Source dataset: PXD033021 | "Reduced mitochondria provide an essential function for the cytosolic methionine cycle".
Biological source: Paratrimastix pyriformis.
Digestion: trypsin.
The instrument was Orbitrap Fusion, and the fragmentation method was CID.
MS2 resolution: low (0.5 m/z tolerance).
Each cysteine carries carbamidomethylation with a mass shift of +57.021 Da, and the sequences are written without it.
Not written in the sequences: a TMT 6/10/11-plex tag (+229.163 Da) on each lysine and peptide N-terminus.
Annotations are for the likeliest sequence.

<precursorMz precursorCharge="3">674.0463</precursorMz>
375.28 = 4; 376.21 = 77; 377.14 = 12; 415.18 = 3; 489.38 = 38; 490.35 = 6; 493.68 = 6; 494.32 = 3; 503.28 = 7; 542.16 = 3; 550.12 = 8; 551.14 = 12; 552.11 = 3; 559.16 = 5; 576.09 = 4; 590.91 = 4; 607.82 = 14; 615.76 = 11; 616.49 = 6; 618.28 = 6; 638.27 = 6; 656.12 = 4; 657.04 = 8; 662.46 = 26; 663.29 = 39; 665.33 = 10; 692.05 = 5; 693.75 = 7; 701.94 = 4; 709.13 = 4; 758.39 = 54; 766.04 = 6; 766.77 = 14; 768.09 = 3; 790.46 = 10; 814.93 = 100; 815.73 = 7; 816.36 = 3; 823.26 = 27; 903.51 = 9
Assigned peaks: 376.21 [y1]; 489.38 [y2]; 823.26 [b13(2+)]; 766.77 [b12(2+)]; 615.76 [b9(2+)]; 790.46 [y5]; 903.51 [y6 or b6]; 766.04 [y12(2+)]; 701.94 [b11(2+)]
Best hit: M(+15.99)LGPMQTLLDGEIK
Probability: 95%
PTMs: oxidation on M1
Monoisotopic mass: 2019.1150 Da
From protein: BAR domain (PAPYR_4423, A0ABQ8UKC2)
Protein positions: 121-134
Residues the ladder does not order: M1-L2, G3-L9, D10-G11